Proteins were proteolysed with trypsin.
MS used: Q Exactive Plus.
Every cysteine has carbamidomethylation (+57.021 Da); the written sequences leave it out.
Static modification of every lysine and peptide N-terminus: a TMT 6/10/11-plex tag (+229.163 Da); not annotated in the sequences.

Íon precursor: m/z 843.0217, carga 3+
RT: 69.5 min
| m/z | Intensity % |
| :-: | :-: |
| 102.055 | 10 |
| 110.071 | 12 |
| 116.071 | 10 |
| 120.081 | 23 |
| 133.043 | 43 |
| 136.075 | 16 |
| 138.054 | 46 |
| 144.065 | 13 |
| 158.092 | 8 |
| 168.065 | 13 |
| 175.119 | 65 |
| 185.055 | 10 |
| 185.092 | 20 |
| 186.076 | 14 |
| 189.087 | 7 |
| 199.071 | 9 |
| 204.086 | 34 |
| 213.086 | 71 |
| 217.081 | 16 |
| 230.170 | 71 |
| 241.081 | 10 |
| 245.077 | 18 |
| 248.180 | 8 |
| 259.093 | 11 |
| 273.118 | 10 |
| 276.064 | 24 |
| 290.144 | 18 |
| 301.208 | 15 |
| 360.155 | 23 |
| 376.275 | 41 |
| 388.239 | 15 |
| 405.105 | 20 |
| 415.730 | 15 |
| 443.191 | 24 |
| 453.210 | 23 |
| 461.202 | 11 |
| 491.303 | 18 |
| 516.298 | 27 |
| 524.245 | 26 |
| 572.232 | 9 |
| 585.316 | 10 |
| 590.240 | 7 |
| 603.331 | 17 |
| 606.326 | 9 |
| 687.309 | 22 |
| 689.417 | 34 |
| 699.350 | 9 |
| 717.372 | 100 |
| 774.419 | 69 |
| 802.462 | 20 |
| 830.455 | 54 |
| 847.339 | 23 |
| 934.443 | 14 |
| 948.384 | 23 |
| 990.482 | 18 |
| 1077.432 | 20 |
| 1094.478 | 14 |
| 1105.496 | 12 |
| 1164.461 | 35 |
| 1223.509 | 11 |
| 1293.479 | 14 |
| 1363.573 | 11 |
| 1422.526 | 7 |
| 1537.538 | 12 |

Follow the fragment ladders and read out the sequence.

The uncharged mass of the precursor at m/z 843.0217 (3+) is 2526.043 Da.

y series (read from the C-terminus; start 19.018, water plus a proton):
y1 175.119: +156.101 = R
y2 290.144: +115.025 = D
y3 453.210: +163.066 = Y
y4 524.245: +71.035 = A
y5 687.309: +163.064 = Y
y6 847.339: +160.030 = C(+57.02)
y7 948.384: +101.045 = T
y8 1077.432: +129.048 = E
y9 1164.461: +87.029 = S
The whole peptide (MH+) lies 1362.59 above the last y ion, matching a gap that this step does not resolve

In the b series, reading runs from the N-terminus and begins at a proton (1.007):
b1 301.208: +300.201 = A with the terminal +229.16
b2 388.239: +87.031 = S
b3 516.298: +128.059 = Q
b4 603.331: +87.033 = S
b5 717.372: +114.041 = N
b6 830.455: +113.083 = L/I
b7 990.482: +160.027 = C(+57.02)
b8 1105.496: +115.014 = D
b10 1363.573: +258.077 = possibly E + E

Reading, N- to C-terminus: ASQSNLCD{258.077}SETCYAYDR (unresolved stretches are given as masses). Each L may be isoleucine.

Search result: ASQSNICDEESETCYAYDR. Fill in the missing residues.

258.077: EE, 258.085 by calculation
Whole peptide: calculated 2526.048 Da, measured 2526.043.

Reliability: 99%
Marked peaks:
102.055 → imm E
133.043 → imm C(cam)
136.075 → imm Y
158.092 → y1-NH3
175.119 → y1
189.087 → int(ES-CO)
199.071 → int(ES-H2O)
217.081 → int(ES)
230.170 → intact tag
241.081 → int(EE-H2O)
245.077 → int(DE)
259.093 → int(EE)
273.118 → y2-NH3
276.064 → int(CD)
290.144 → y2
301.208 → b1
388.239 → b2
405.105 → int(CDE)
453.210 → y3
516.298 → b3
524.245 → y4
585.316 → b4-H2O
603.331 → b4
687.309 → y5
699.350 → b5-H2O
717.372 → b5
802.462 → a6
830.455 → b6
847.339 → y6
948.384 → y7
990.482 → b7
1077.432 → y8
1105.496 → b8
1164.461 → y9
1293.479 → y10
1363.573 → b10
1422.526 → y11